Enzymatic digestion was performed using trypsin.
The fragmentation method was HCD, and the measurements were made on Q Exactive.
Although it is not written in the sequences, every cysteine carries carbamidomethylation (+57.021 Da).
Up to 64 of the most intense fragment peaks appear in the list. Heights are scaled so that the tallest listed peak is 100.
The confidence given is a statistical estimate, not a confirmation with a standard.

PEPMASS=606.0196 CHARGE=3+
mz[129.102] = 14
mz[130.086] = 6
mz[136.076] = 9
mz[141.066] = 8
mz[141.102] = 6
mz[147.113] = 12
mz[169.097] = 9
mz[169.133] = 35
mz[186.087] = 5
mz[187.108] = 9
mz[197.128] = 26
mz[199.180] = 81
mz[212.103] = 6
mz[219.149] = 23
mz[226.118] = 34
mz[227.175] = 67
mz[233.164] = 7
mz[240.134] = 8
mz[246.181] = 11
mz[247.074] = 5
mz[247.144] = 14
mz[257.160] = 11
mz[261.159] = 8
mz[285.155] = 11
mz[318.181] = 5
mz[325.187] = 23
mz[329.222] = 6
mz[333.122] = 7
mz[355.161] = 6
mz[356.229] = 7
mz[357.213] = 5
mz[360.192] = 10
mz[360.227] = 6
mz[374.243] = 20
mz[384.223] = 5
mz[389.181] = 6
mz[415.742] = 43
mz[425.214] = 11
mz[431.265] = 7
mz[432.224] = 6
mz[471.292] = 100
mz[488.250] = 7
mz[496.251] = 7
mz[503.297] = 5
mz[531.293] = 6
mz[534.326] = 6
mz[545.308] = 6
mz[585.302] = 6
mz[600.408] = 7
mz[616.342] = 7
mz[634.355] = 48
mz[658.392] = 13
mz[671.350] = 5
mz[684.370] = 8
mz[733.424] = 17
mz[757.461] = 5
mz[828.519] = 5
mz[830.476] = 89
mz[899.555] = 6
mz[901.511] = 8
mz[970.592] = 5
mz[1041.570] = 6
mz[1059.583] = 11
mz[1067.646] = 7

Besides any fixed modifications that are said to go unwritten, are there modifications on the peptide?
No, none.

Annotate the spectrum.
129.102 → y1-H2O
130.086 → y1-NH3
136.076 → imm. Y
141.102 → internal-AP-CO
147.113 → y1
169.097 → internal-AP
169.133 → internal-PV-CO
186.087 → internal-AGG
197.128 → internal-PV
199.180 → a2
219.149 → internal-FV-CO
226.118 → internal-PQ
227.175 → b2
233.164 → internal-LF-CO
246.181 → y2
247.144 → internal-FV
261.159 → internal-LF
285.155 → internal-VAGG
318.181 → internal-FVA
325.187 → internal-PQV
356.229 → b3-H2O
357.213 → y3-NH3
360.192 → internal-PVY
360.227 → internal-LFV
374.243 → b3
389.181 → internal-YPQ
415.742 → y7++
431.265 → internal-LFVA
471.292 → y4
488.250 → internal-VYPQ
585.302 → internal-PVYPQ
634.355 → y5
658.392 → b7
684.370 → internal-PVYPQV
733.424 → y6
757.461 → b8
830.476 → y7
901.511 → y8
1041.570 → y10-H2O
1059.583 → y10

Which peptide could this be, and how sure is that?
ILFVAGGVGTAPVYPQVK
Confidence: confident
Further peaks fit a co-eluting peptide: M[Oxidation]GGALSNTPAADLGAIVIK (3+, m/z 605.66): b4 333.122, y6 600.408, y8 828.519, y9 899.555, y10 970.592, y11 1067.646